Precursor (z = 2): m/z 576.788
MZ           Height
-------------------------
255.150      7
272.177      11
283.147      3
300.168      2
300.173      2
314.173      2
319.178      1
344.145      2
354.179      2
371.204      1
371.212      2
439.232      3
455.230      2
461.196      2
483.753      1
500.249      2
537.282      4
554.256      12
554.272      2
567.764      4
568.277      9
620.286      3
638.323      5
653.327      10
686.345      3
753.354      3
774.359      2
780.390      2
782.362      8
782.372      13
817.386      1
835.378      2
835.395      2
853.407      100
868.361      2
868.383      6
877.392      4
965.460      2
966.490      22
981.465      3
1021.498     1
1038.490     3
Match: WLAEVDYTR
Confidence in the match: almost certain, 99%
Close rivals: none in contention
Chemical formula: C53H77N13O16; Bonds covered: 7 of 8; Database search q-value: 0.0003; Order not fixed by the main ion series: T8-R9
Fragment assignments: 853.41 y7; 966.49 y8; 782.37 y6; 554.26 y4; 272.18 a2; 653.33 y5; 568.28 prec-NH3++; 877.39 b7; 439.23 y3; 500.25 b4; 835.40 y7-H2O; 300.17 b2; 314.17 int(LAE); 344.15 int(EVD); 371.20 b3; 483.75 y8++
Probably co-isolated: LGLDDTAFSGR, 2+, precursor 576.29. Ions: 537.28 y5; 638.32 y6; 753.35 y7; 868.38 y8; 981.47 y9; 1038.49 y10

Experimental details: Enzyme: trypsin. The spectra were recorded on timsTOF HT.